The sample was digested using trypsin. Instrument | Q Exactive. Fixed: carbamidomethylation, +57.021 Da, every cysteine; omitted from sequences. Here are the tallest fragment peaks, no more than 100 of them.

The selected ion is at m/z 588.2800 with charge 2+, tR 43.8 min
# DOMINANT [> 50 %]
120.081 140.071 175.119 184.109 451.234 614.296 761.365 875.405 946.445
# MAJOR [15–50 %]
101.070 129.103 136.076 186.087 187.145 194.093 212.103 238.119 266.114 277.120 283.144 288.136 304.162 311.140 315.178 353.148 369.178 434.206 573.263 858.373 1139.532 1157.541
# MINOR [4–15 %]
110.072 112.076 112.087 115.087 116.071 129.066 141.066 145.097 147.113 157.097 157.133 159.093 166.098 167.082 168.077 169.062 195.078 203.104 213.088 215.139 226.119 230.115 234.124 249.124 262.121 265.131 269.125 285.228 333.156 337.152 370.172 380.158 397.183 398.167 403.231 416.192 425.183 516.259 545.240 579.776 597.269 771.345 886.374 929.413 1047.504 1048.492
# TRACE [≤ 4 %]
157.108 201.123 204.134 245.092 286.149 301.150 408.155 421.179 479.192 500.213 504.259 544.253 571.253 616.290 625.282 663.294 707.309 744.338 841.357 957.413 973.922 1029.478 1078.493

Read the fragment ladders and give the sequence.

For precursor m/z 588.2800 and charge 2+: neutral mass 1174.545 Da.

Reading from the C-terminal end, the y series starts at water plus a proton (19.018):
y1 175.119: +156.101 = R
y2 304.162: +129.043 = E
y3 451.234: +147.072 = F
y4 614.296: +163.062 = Y
y5 761.365: +147.069 = F
y6 875.405: +114.040 = N
y7 946.445: +71.040 = A
From the last y ion to the intact peptide (MH+): 229.11 = a gap, perhaps Q + T

b series | from N-terminus | start H+ (1.007):
b2 230.115: +229.108 = a gap, perhaps Q + T
b3 301.150: +71.035 = A

That gives [229.108 Da]ANFYFER; these steps do not settle the rest.

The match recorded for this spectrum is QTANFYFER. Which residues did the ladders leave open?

229.108: QT, 229.106 by calculation
Whole peptide: calculated 1174.541 Da, measured 1174.545.

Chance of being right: 99%
Annotated peaks: 101.07 a1, 112.09 immonium R-NH3, 120.08 immonium F, 136.08 immonium Y, 157.11 y1-H2O, 175.12 y1, 186.09 internal AN, 212.10 b2-H2O, 213.09 b2-NH3, 230.12 b2, 234.12 internal NF-CO, 249.12 internal FE-CO, 262.12 internal NF, 277.12 internal FE, 283.14 b3-H2O, 286.15 y2-H2O, 301.15 b3, 304.16 y2, 311.14 internal FY, 333.16 internal ANF, 397.18 b4-H2O, 398.17 b4-NH3, 425.18 internal NFY, 434.21 y3-NH3, 451.23 y3, 544.25 b5-H2O, 545.24 b5-NH3, 597.27 y4-NH3, 614.30 y4, 744.34 y5-NH3, 761.37 y5, 858.37 y6-NH3, 875.41 y6, 929.41 y7-NH3, 946.45 y7, 1029.48 y8-H2O